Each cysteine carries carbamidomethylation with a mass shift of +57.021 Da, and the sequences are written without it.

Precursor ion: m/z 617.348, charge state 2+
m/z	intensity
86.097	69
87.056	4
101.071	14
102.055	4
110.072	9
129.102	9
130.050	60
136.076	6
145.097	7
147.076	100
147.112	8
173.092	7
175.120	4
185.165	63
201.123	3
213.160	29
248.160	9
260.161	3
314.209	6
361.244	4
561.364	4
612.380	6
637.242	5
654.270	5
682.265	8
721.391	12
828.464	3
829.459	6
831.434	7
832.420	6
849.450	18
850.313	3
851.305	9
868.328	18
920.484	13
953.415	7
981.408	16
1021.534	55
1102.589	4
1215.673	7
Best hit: IVTAQCSLITK (99%)
PTMs: only the fixed ones; Backbone bonds with an ion: 8 of 10; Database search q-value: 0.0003; Species: Nematostella vectensis; Residues the ladder does not order: I1-V2, S7-L8
Fragment assignments: imm. L/I = 86.10, imm. Q = 101.07, y1-H2O = 129.10, internal-TA-CO = 145.10, y1 = 147.11, internal-TA = 173.09, a2 = 185.17, internal-VT = 201.12, b2 = 213.16, y2 = 248.16, b3 = 314.21, y3 = 361.24, y5 = 561.36, y6 = 721.39, y7-H2O = 831.43, y7-NH3 = 832.42, y7 = 849.45, y8 = 920.48, y9 = 1021.53, y10-H2O = 1102.59

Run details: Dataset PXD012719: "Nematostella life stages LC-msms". organism=Nematostella vectensis. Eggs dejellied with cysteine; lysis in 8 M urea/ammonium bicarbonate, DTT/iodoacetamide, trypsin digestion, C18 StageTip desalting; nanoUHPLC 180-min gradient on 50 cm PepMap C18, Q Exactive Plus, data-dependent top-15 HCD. Enzyme used for proteolysis: trypsin. Note that fragments of known charge are reported as if singly charged.